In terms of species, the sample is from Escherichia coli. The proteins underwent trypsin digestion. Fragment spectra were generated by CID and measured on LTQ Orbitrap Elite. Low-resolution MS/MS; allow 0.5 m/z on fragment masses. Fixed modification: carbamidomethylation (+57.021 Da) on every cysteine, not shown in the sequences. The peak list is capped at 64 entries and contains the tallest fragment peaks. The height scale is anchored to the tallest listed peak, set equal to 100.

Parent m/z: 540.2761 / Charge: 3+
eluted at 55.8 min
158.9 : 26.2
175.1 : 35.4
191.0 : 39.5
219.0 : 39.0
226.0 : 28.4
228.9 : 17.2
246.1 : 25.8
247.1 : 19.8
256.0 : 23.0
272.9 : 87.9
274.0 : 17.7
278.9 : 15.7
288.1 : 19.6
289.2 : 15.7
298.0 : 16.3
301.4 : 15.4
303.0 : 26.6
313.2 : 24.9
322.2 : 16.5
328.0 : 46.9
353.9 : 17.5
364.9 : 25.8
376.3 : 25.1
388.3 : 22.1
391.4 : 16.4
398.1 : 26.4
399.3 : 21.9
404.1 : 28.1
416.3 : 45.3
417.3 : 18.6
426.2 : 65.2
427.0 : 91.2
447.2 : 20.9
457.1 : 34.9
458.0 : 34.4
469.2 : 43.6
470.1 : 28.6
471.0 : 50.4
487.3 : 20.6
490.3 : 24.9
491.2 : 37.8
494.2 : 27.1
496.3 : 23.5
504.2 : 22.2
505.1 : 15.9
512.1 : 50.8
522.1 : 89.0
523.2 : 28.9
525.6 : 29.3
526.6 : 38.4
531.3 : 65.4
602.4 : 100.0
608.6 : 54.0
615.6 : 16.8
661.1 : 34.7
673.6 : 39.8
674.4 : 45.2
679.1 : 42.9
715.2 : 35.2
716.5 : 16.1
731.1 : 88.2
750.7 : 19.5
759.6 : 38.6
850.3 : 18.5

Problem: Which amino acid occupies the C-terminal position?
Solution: Arginine (R)

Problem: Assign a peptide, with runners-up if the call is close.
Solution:
  TGNMM[+15.9949]QPQLADKIR | 90%
  TGNM[+15.9949]MQPQLADKIR | 10%

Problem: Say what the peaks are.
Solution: 175.1: y1, 288.1: y2, 404.1: b4, 416.3: y3, 471.0: y8^2, 531.3: y4, 602.4: y5, 608.6: y10^2, 731.1: y12^2, 759.6: y13^2

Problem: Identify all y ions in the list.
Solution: y1, y2, y3, y4, y5, y8, y10, y12 and y13.

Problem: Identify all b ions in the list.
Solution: b4.